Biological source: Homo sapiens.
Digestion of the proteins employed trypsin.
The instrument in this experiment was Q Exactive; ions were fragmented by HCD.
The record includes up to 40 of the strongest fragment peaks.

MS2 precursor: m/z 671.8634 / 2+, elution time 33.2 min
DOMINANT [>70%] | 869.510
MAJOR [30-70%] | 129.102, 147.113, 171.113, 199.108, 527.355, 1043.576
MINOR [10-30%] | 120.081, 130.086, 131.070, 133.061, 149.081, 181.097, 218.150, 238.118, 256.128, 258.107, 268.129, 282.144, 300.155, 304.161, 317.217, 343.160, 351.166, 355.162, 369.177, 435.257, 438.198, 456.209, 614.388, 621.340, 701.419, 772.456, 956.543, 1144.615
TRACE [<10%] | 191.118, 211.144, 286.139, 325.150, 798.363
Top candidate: TPTSSPASSPLVAK - high
Elemental formula: C58H99N15O21 | Theoretical neutral mass: 1341.7140 Da | Bond coverage: 12 of 13 | Taxon: Homo sapiens | Stretches of unproven order: P10-L11
Assignments: 869.51 = y9 | 171.11 = a2 | 199.11 = b2 | 129.10 = y1-H2O | 527.36 = y5 | 1043.58 = y11 | 147.11 = y1 | 956.54 = y10 | 218.15 = y2 | 456.21 = b5-H2O | 1144.62 = y12 | 621.34 = y13^2 | 300.16 = b3 | 701.42 = y7 | 435.26 = y9^2 | 614.39 = y6 | 238.12 = int(SPA-H2O) | 268.13 = int(PTS-H2O) | 369.18 = b4-H2O | 772.46 = y8 | 130.09 = y1-NH3 | 317.22 = y3 | 343.16 = int(SSPA) | 256.13 = int(SPA) | 181.10 = b2-H2O | 282.14 = b3-H2O | 211.14 = int(PL) | 286.14 = int(PTS) | 798.36 = b9-H2O